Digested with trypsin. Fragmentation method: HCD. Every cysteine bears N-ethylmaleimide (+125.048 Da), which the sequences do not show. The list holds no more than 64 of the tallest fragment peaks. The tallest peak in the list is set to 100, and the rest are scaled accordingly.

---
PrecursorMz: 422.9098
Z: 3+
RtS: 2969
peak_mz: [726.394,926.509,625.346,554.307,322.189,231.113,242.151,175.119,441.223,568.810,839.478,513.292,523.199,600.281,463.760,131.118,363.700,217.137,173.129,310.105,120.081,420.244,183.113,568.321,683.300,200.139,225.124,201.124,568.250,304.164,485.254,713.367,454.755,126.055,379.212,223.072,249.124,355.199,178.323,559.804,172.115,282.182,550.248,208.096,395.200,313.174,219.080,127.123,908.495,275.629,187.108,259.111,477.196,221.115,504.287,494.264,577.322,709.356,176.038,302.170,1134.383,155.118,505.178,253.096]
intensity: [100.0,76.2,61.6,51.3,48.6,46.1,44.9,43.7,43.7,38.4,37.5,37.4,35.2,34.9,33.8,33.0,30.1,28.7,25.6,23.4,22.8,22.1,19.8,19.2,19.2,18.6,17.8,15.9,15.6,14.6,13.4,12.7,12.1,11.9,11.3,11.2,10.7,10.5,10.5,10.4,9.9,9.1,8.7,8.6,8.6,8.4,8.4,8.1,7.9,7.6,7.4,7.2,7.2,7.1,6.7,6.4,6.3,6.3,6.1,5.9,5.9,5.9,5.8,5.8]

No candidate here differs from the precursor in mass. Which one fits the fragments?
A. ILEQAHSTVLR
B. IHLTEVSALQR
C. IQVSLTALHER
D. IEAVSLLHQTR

The answer is C.

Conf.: 99%
Explained peaks:
173.13  int SL-CO
175.12  y1
183.11  int SL-H2O
187.11  int VS
201.12  int SL
221.12  y3 2+
225.12  b2-NH3
242.15  b2
302.17  int SLT
304.16  y2
313.17  y5 2+
322.19  int ALH
363.70  y6 2+
420.24  y7 2+
441.22  y3
454.76  y8-H2O 2+
463.76  y8 2+
504.29  y9-H2O 2+
513.29  y9 2+
554.31  y4
568.32  y10-H2O 2+
568.81  y10-NH3 2+
577.32  y10 2+
625.35  y5
726.39  y6
839.48  y7
908.50  y8-H2O
926.51  y8